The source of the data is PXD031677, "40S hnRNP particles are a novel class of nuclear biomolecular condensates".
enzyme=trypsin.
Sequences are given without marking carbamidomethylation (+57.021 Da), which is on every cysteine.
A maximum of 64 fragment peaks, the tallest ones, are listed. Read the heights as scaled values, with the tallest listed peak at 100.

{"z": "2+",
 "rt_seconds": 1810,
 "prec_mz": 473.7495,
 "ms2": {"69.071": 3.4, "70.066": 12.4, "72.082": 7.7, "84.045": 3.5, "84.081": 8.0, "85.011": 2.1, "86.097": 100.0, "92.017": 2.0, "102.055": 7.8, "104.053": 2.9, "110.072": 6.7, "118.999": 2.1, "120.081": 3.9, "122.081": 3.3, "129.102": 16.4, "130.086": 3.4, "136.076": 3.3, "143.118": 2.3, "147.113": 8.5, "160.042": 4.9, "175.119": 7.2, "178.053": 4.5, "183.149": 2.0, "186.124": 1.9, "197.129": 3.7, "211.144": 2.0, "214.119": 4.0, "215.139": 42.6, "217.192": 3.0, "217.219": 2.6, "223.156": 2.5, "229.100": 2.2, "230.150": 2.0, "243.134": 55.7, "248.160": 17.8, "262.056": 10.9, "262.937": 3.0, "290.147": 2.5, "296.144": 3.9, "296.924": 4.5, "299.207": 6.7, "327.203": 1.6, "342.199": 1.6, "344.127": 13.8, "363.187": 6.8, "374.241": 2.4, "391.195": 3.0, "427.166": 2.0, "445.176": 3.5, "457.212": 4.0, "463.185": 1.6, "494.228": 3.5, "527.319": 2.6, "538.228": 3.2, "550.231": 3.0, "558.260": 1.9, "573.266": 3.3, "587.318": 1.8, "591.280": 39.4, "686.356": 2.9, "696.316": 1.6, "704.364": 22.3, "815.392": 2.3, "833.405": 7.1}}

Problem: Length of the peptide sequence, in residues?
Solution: Residue count: 8.

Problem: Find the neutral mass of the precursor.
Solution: The m/z less the proton mass (1.00728), all multiplied by 2, is 945.484 Da.

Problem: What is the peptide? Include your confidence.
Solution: IELPMDTK
How sure: 0.99

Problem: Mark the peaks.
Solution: 86.097 imm(L/I), 243.134 b2, 215.139 a2, 591.280 y5, 704.364 y6, 248.160 y2, 129.102 y1-H2O, 344.127 internal-PMD, 70.066 imm(P), 147.113 y1, 84.081 imm(K-NH3), 102.055 imm(E), 833.405 y7, 363.187 y3, 457.212 internal-LPMD, 296.144 y5++, 445.176 internal-PMDT, 494.228 y4, 84.045 imm(E-H2O), 130.086 y1-NH3, 573.266 y5-H2O, 686.356 y6-H2O, 104.053 imm(M), 815.392 y7-H2O, 229.100 internal-PM, 230.150 y2-H2O, 211.144 internal-LP, 183.149 internal-LP-CO

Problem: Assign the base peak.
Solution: That's imm(L/I) at m/z 86.097, in other words the immonium ion of leucine or isoleucine.

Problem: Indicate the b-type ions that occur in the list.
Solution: b2.